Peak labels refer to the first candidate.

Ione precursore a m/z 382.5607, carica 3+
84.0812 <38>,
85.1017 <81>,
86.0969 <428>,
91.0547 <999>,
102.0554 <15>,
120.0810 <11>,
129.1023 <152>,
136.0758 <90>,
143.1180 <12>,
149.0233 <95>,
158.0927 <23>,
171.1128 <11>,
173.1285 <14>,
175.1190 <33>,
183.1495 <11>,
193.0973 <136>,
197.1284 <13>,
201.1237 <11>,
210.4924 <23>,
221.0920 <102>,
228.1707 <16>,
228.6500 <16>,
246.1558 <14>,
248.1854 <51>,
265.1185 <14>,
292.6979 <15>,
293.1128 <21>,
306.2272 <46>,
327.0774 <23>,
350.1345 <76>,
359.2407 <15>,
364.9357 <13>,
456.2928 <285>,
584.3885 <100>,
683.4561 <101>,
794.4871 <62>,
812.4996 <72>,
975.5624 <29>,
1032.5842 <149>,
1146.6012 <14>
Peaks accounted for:
* 175.1190 = y1
* 246.1558 = y2
* 359.2407 = y3
* 456.2928 = y4
* 228.6500 = y4^2+
* 584.3885 = y5
* 292.6979 = y5^2+
* 683.4561 = y6
* 812.4996 = y7
* 975.5624 = y8
* 1032.5842 = y9
* 171.1128 = b2
* 158.0927 = y1-NH3
* 794.4871 = y7-H2O
* 143.1180 = a2
* 193.0973 = int(GY-CO)
* 221.0920 = int(GY)
* 228.1707 = int(VK)
* 265.1185 = int(YE-CO)
* 293.1128 = int(YE)
* 350.1345 = int(GYE)
* 84.0812 = imm K-NH3
* 86.0969 = imm L/I
* 102.0554 = imm E
* 136.0758 = imm Y
Putative IDs: {"IGYEVKPIAR": "99%"}
Formula: C53H88N14O14; Theoretical neutral mass: 1144.6604 Da; Mass error: -0.2 ppm; Intensity explained: 55%; Species: Candidatus Nitrosocaldus; Measured neutral mass: 1144.660 Da; Order not shown by the fragments: none

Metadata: Sample source (organism): Candidatus Nitrosocaldus cavascurensis. The sample: material: cell membrane fraction; medium: freshwater medium with 1 mM ammonium chloride and 1 mM pyruvate; setting: bioreactor batch culture at 68 °C, pH 7.0; extract: n-dodecyl-beta-D-maltoside solubilized membrane proteins, blue-native PAGE gel bands. The proteins underwent trypsin digestion. MS used: Q Exactive HF. Processing: isotope clusters collapsed and converted to charge 1; other peaks left as measured.